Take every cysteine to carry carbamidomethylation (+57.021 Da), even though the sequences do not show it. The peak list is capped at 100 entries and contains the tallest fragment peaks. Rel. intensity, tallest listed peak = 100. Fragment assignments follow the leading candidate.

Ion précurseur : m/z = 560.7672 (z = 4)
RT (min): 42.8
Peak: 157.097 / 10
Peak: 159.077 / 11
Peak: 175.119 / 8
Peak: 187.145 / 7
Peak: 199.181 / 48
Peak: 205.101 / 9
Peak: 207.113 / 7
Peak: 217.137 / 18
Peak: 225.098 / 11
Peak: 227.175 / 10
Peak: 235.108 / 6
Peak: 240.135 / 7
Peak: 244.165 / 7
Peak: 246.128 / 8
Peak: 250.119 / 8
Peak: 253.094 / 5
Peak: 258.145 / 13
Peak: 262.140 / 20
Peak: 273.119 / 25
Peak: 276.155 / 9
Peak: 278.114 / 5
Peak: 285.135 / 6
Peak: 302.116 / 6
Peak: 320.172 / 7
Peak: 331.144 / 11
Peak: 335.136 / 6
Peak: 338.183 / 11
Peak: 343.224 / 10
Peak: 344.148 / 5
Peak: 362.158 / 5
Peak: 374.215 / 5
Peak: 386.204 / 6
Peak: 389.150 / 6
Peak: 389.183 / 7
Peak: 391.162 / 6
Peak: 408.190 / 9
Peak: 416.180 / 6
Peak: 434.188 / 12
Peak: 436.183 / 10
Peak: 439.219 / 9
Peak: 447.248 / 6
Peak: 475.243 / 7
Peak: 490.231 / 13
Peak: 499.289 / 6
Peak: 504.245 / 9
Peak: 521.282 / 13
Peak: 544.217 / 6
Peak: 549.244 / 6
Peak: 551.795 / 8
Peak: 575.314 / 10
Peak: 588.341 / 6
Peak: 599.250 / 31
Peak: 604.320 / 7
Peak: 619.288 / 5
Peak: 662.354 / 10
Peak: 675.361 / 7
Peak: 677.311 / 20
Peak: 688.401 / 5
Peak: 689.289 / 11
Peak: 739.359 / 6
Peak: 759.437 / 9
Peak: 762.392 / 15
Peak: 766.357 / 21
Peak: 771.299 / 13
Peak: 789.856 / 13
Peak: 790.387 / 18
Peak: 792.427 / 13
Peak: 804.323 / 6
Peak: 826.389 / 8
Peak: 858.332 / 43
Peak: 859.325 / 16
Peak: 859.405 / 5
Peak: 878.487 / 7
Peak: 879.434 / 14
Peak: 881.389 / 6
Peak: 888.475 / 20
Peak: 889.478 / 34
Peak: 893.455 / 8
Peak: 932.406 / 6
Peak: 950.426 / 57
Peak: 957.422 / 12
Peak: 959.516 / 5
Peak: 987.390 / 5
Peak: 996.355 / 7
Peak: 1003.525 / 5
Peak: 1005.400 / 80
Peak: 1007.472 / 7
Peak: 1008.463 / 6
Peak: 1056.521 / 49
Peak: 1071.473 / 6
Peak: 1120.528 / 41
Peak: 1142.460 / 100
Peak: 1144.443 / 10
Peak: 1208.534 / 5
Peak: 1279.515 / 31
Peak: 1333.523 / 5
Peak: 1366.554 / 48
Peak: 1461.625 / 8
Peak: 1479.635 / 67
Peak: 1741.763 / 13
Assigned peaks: 276.155 y2 | 439.219 y3 | 599.250 y4 | 771.299 y6 | 858.332 y7 | 1005.400 y8 | 1142.460 y9 | 1279.515 y10 | 1366.554 y11 | 1479.635 y12 | 789.856 y13++ | 1741.763 y14 | 227.175 b2 | 499.289 b5 | 662.354 b6 | 258.145 y2-H2O | 987.390 y8-H2O | 1461.625 y12-H2O | 199.181 a2 | 1120.528 prec++ | 273.119 internal-TGN | 320.172 internal-LSH-H2O | 335.136 internal-GNY | 338.183 internal-LSH | 344.148 internal-SHH-H2O | 362.158 internal-SHH | 386.204 internal-ITGN | 436.183 internal-TGNY | 475.243 internal-LSHH
Candidate: IITGNYVLSHHFSGDCYEK
Reliability: almost certain, 99%
Not ruled out: none
Mods: only the fixed ones
Chemical formula: C100H146N26O31S
Calculated mass: 2239.0368 Da
Bonds covered: 13 of 18
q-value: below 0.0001
From protein: Glutamyl-tRNA(Gln) amidotransferase subunit A (gatA, A0A0B7GXQ5)
Protein positions: 366-384
Precursor neutral mass: 2239.040 Da

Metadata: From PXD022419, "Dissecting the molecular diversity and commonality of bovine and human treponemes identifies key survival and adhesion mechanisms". Sample conditions: organism: Treponema phagedenis; material: cell pellet. Proteins were digested with trypsin. Acquisition was done on Q Exactive.